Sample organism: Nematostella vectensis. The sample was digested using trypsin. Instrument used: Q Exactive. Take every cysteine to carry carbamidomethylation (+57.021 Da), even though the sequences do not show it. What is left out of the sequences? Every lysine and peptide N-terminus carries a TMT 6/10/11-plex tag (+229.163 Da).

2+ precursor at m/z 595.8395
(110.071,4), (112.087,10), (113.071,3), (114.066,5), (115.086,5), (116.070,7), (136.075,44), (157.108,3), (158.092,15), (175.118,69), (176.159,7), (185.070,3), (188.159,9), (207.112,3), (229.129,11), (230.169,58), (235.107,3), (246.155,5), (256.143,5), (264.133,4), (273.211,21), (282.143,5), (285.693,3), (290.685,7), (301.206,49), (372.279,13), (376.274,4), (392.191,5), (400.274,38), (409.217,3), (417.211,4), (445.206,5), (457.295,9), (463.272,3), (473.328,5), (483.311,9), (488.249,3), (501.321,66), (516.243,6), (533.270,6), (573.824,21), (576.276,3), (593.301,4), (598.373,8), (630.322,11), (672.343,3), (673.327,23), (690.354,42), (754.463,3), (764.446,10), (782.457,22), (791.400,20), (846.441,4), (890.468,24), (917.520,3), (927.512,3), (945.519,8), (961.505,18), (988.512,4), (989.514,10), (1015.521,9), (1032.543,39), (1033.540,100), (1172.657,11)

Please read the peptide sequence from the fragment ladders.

The uncharged mass of the precursor at m/z 595.8395 (2+) is 1189.664 Da.

y ions, from the C-terminus, starting at water plus a proton (19.018):
y1 175.118: +156.100 = R
y2 246.155: +71.037 = A
y3 409.217: +163.062 = Y
y5 593.301: +184.084 = possibly P + S (order not shown)
y6 690.354: +97.053 = P
y7 791.400: +101.046 = T
y8 890.468: +99.068 = V
Final y -> MH+: 300.20 = A with the terminal +229.16

The b ladder begins at 1.007 (a proton) and is read from the N-terminus:
b1 301.206: +300.199 = A with the terminal +229.16
b2 400.274: +99.068 = V
b3 501.321: +101.047 = T
b4 598.373: +97.052 = P
b6 782.457: +184.084 = possibly P + S (order not shown)
b7 945.519: +163.062 = Y
Delta mass, final b ion to full peptide (MH+ minus water): 227.14 = possibly A + R, or L/I + N, or Q + V (order not shown)

These steps get as far as AVTP(184.084 Da)YAR, leaving the gaps open.

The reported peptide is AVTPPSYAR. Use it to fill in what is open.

PS weighs 184.085, for the gap of 184.084.
Peptide mass: 1189.666 Da (calculated).

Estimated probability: 99%
Matched peaks: imm. R-17 112.087, imm. Y 136.075, y1-18 157.108, y1-17 158.092, y1 175.118, internal YA-28 207.112, y2-17 229.129, cleaved tag 230.169, internal YA 235.107, y2 246.155, internal PPS-18 264.133, a1 273.211, internal PPS 282.143, b1 301.206, a2 372.279, y3-17 392.191, b2 400.274, y3 409.217, internal PPSY 445.206, a3 473.328, b3-18 483.311, b3 501.321, internal PPSYA 516.243, y5-17 576.276, y5 593.301, b4 598.373, y6-18 672.343, y6-17 673.327, y6 690.354, a6 754.463, b6-18 764.446, b6 782.457, y7 791.400, y8 890.468, a7 917.520, b7-18 927.512, b7 945.519